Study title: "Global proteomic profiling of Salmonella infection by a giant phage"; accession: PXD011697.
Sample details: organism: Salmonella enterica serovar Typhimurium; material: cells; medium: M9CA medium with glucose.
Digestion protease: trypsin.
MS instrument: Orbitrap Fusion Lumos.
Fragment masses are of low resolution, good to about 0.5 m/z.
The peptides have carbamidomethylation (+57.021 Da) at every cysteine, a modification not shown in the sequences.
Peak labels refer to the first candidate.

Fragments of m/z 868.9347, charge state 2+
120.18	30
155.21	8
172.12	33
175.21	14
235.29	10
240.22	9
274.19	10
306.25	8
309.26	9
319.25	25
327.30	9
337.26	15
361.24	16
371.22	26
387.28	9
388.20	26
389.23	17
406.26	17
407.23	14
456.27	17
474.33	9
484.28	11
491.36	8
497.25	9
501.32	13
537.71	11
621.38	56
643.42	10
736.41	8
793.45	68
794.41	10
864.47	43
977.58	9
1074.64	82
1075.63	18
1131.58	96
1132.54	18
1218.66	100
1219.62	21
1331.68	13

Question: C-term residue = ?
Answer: Residue: arginine (R).

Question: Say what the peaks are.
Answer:
y1 +R: 175.21
y2 +M: 306.25
y3 +T: 407.23
y5 +TL: 621.38
y6 +D: 736.41
y7 +G: 793.45
y8 +A: 864.47
y9 +L: 977.58
y10 +P: 1074.64
y10(2+): 537.71
y11 +G: 1131.58
y12 +S: 1218.66
y13 +L: 1331.68
b2 +GN: 172.12
b3 +F: 319.25
b4 +S: 406.26
b2-NH3: 155.21
b4-H2O: 388.20
b5-H2O: 501.32
a5: 491.36
immonium F: 120.18
y7 isotope: 794.41
y10 isotope: 1075.63
y11 isotope: 1132.54
y12 isotope: 1219.62

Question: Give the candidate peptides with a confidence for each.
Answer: GNFSLSGPLAGDTLTMR - 99%

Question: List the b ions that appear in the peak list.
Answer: b2, b3 and b4.

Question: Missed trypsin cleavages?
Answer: No site was missed.